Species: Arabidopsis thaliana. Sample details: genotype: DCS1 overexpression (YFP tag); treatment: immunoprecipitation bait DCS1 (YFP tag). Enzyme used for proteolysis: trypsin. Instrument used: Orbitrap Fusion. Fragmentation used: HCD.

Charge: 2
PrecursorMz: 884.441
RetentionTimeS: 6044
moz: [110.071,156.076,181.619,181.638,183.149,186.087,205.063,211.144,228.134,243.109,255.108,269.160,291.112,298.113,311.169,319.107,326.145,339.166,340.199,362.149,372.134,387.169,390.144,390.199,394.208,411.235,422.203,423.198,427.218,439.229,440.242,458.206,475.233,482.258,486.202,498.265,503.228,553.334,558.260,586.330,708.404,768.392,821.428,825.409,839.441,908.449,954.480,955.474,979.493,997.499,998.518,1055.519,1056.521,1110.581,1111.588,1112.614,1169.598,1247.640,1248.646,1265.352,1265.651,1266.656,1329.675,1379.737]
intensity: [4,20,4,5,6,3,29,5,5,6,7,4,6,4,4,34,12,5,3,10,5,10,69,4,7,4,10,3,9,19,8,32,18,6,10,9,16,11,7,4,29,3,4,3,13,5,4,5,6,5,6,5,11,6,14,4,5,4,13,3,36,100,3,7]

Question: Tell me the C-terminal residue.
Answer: Histidine, H.

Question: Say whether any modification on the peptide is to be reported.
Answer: Yes: oxidation on M1.

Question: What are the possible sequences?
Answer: M[Oxidation]GNALPLTDMPLGTAIH
P(correct): 99%

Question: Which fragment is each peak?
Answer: immonium H = 110.071 | y1+ = 156.076 | internal LP-CO = 183.149 | internal NA = 186.087 | b2+ = 205.063 | internal LP = 211.144 | internal GNA = 243.109 | b3-CH4SO+ = 255.108 | y2+ = 269.160 | a3+ = 291.112 | b3+ = 319.107 | b4-CH4SO+ = 326.145 | y3+ = 340.199 | a4+ = 362.149 | b4-H2O+ = 372.134 | b4+ = 390.144 | internal PLTD = 427.218 | b5-CH4SO+ = 439.229 | a5+ = 475.233 | b5-NH3+ = 486.202 | y5+ = 498.265 | b5+ = 503.228 | internal PLGTAI = 553.334 | internal PLTDM = 558.260 | y7+ = 708.404 | y8-H2O+ = 821.428 | y8+ = 839.441 | y9+ = 954.480 | y10+ = 1055.519 | y12-H2O+ = 1247.640 | y12+ = 1265.651